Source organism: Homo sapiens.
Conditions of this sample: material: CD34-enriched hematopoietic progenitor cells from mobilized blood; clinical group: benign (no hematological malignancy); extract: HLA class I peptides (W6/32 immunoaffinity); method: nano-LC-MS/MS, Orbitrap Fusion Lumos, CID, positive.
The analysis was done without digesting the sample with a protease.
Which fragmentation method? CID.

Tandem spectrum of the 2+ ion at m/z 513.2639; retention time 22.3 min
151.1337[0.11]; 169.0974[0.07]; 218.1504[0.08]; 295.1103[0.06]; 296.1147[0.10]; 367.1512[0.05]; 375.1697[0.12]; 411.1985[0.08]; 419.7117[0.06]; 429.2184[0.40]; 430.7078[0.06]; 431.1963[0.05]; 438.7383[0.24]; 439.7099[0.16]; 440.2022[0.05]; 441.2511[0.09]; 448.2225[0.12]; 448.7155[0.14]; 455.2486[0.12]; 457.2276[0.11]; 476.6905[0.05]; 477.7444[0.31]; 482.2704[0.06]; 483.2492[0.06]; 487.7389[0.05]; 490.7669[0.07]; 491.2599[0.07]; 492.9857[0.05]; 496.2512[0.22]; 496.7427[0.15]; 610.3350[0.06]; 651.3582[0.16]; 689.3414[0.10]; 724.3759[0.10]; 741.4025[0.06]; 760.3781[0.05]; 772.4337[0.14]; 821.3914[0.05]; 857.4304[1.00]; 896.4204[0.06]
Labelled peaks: 857.43 (y8), 429.22 (y8 2+), 477.74 (y9 2+), 438.74 (b9 2+), 651.36 (b7), 375.17 (y3), 689.34 (y6), 169.10 (b2), 760.38 (y7)
Sequence: APPASRAPQM [0.99]
Modified residues: none; Elemental formula: C43H72N14O13S; Calculated mass: 1024.5124 Da; Cleavages seen: 6 of 9; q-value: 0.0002; Order not shown by the fragments: S5-A7, P8-Q9